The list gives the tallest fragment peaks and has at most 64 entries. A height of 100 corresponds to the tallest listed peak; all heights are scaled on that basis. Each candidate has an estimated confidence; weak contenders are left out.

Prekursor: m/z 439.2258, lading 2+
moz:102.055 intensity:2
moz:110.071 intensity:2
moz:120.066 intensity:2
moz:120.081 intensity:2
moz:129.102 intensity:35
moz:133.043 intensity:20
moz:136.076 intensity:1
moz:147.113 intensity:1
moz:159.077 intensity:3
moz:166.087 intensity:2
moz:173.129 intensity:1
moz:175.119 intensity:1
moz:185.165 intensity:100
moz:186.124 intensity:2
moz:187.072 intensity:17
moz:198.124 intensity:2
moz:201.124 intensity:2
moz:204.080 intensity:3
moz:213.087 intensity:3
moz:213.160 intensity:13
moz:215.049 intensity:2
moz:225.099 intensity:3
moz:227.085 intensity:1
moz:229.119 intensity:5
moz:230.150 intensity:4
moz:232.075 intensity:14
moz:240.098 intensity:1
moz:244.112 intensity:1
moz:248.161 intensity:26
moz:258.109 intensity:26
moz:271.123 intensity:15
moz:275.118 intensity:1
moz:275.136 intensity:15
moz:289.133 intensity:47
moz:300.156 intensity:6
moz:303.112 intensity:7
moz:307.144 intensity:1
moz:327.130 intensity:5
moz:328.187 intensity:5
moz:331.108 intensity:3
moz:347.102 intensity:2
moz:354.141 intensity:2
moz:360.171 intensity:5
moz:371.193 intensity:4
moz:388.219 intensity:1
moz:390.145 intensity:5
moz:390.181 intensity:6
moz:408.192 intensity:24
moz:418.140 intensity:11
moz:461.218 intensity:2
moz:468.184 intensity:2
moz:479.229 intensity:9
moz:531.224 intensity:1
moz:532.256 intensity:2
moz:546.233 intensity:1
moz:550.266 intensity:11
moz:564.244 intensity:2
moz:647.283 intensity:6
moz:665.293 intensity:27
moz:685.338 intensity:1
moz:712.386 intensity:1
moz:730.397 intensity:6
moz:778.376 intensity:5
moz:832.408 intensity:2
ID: VIDAAC[+57.0215]KT - 99%
Mods: carbamidomethylation on C6
Chemical formula: C36H64N10O13S
Monoisotopic mass: 876.4375 Da
Precursor mass error: -0.5 ppm
Matched intensity: 76%
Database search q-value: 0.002
Source protein: Aspartic protease 1 (asp-1, G5EEI4)
Residues: 94-101
Protein's organism: Caenorhabditis elegans
Measured neutral mass: 876.437 Da
Peptide ends: one end was not made by the enzyme
Explained peaks:
moz:102.055 intensity:2 label:y1-H2O
moz:110.071 intensity:2 label:unknown
moz:120.066 intensity:2 label:y1
moz:120.081 intensity:2 label:unknown
moz:129.102 intensity:35 label:unknown
moz:133.043 intensity:20 label:imm(C(cam))
moz:136.076 intensity:1 label:unknown
moz:147.113 intensity:1 label:unknown
moz:159.077 intensity:3 label:int(DA-CO)
moz:166.087 intensity:2 label:unknown
moz:173.129 intensity:1 label:unknown
moz:175.119 intensity:1 label:unknown
moz:185.165 intensity:100 label:a2
moz:186.124 intensity:2 label:unknown
moz:187.072 intensity:17 label:int(DA)
moz:198.124 intensity:2 label:unknown
moz:201.124 intensity:2 label:int(ID-CO)
moz:204.080 intensity:3 label:int(AC[+57.0215]-CO)
moz:213.087 intensity:3 label:unknown
moz:213.160 intensity:13 label:b2
moz:215.049 intensity:2 label:unknown
moz:225.099 intensity:3 label:unknown
moz:227.085 intensity:1 label:unknown
moz:229.119 intensity:5 label:int(ID)
moz:230.150 intensity:4 label:y2-H2O
moz:232.075 intensity:14 label:int(AC[+57.0215])
moz:240.098 intensity:1 label:unknown
moz:244.112 intensity:1 label:unknown
moz:248.161 intensity:26 label:y2
moz:258.109 intensity:26 label:int(DAA)
moz:271.123 intensity:15 label:unknown
moz:275.118 intensity:1 label:unknown
moz:275.136 intensity:15 label:unknown
moz:289.133 intensity:47 label:int(C[+57.0215]K)
moz:300.156 intensity:6 label:int(IDA)
moz:303.112 intensity:7 label:int(AAC[+57.0215])
moz:307.144 intensity:1 label:unknown
moz:327.130 intensity:5 label:unknown
moz:328.187 intensity:5 label:b3
moz:331.108 intensity:3 label:unknown
moz:347.102 intensity:2 label:unknown
moz:354.141 intensity:2 label:unknown
moz:360.171 intensity:5 label:int(AC[+57.0215]K)
moz:371.193 intensity:4 label:int(IDAA)
moz:388.219 intensity:1 label:unknown
moz:390.145 intensity:5 label:unknown
moz:390.181 intensity:6 label:y3-H2O
moz:408.192 intensity:24 label:y3
moz:418.140 intensity:11 label:int(DAAC[+57.0215])
moz:461.218 intensity:2 label:y4-H2O
moz:468.184 intensity:2 label:unknown
moz:479.229 intensity:9 label:y4
moz:531.224 intensity:1 label:unknown
moz:532.256 intensity:2 label:y5-H2O
moz:546.233 intensity:1 label:unknown
moz:550.266 intensity:11 label:y5
moz:564.244 intensity:2 label:unknown
moz:647.283 intensity:6 label:y6-H2O
moz:665.293 intensity:27 label:y6
moz:685.338 intensity:1 label:unknown
moz:712.386 intensity:1 label:unknown
moz:730.397 intensity:6 label:unknown
moz:778.376 intensity:5 label:y7
moz:832.408 intensity:2 label:unknown

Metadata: The sample under study is from Caenorhabditis elegans. Experimental condition: strain: syp-4::ha(ie29); gfp::cosa-1(meIs8); genotype: HA-tagged SYP-4, GFP-tagged COSA-1; material: meiotic nuclei from germline; time: young adult (48 hours after L1); medium: peptone-enriched nematode growth medium with E. coli OP50; treatment: bait: anti-HA antibody (SYP-4::HA); extract: anti-HA immunoprecipitation, in-gel digestion. The peptides result from digestion with chymotrypsin.